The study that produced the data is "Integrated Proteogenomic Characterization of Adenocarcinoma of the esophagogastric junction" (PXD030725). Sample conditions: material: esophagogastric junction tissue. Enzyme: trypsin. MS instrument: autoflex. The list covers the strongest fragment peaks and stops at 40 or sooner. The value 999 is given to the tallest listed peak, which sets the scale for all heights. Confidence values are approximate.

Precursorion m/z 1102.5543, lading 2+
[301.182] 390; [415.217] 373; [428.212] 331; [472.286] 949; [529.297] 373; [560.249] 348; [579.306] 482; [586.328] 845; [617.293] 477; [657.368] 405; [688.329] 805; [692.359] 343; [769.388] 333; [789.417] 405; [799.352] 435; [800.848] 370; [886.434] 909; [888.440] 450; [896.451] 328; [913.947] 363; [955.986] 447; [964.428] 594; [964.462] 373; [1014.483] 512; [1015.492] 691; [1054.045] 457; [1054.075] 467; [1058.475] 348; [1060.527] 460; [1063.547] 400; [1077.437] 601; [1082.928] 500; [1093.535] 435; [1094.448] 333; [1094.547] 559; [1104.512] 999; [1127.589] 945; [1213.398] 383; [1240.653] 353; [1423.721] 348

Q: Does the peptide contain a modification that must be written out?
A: Yes. Modification entry: carbamidomethylation on C5.

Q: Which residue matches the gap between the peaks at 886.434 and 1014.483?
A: Peak-to-peak difference 128.049; matches glutamine (Q), residue mass 128.059.

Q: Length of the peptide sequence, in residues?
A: 19 residues long.

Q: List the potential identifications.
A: EATLC(+57.02)LEFLLQNDANPSIR
Estimated confidence: 0.99

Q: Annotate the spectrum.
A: b(4) at 415.217; y(4) at 472.286; y(5) at 586.328; y(6) at 657.368; b(6) at 688.329; b(7)-H2O at 799.352; y(8) at 886.434; b(8) at 964.428; y(9) at 1014.483; p-H2O^2+ at 1093.535; y(10) at 1127.589; y(11) at 1240.653

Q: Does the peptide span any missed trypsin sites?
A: No, none.

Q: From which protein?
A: Serine/threonine-protein phosphatase 6 regulatory ankyrin repeat subunit B (ANKRD44, Q8N8A2), residues 510 to 528.

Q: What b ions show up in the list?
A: b4, b6 and b8.